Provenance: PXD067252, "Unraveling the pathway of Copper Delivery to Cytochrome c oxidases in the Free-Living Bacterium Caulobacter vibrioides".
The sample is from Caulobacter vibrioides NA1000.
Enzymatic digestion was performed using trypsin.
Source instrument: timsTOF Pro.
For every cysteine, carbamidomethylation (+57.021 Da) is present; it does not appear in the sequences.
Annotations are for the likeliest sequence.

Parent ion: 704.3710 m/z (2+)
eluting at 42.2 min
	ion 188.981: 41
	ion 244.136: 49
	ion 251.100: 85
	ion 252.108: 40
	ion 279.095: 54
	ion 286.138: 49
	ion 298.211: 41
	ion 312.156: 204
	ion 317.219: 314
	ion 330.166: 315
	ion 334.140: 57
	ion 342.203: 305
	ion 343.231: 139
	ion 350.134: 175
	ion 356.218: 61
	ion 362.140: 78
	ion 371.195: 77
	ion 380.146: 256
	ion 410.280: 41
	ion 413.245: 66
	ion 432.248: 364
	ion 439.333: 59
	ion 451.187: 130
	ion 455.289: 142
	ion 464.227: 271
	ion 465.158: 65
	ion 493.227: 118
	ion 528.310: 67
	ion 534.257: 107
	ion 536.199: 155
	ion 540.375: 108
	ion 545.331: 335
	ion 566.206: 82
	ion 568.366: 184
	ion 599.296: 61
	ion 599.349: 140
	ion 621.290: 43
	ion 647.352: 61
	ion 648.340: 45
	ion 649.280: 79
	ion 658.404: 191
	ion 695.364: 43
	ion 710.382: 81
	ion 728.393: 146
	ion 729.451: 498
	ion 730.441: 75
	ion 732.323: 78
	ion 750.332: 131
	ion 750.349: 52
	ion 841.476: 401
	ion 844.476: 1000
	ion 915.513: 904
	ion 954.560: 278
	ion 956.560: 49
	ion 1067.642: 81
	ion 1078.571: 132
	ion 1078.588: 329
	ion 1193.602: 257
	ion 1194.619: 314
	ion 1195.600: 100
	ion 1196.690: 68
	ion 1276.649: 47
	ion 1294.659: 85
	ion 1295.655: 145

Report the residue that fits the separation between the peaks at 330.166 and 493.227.
The separation is 163.061, consistent with tyrosine (Y) at residue mass 163.063.

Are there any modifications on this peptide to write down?
No, nothing to report.

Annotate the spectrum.
317.219 (y3+ +GLK), 432.248 (y4+ +D), 545.331 (y5+ +I), 658.404 (y6+ +L), 729.451 (y7+ +A), 844.476 (y8+ +D), 915.513 (y9+ +A), 1078.571 (y10+ +Y), 1193.602 (y11+ +D), 1294.659 (y12+ +T), 330.166 (b3+ +ITD), 493.227 (b4+ +Y), 750.332 (b7+ +ADA), 528.310 (y5-NH3+), 356.218 (y7-H2O++), 1276.649 (y12-H2O+), 312.156 (b3-H2O+), 732.323 (b7-H2O+), 695.364 (p-H2O++), 286.138 (internal-IDG), 298.211 (internal-ALI), 350.134 (internal-DYA), 371.195 (internal-ADAL), 380.146 (internal-TDY), 465.158 (internal-DYAD)

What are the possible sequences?
ITDYADALIDGLK
Confidence: 99%
Probable second peptide in the scan: VLELLLEAGQPVK/2 at m/z 704.92, with 342.203 (b3+), 343.231 (y3+), 455.289 (b4+), 568.366 (b5+), 599.349 (y6+), 728.393 (y7+), 841.476 (y8+), 954.560 (y9+), 1067.642 (y10+), 1196.690 (y11+)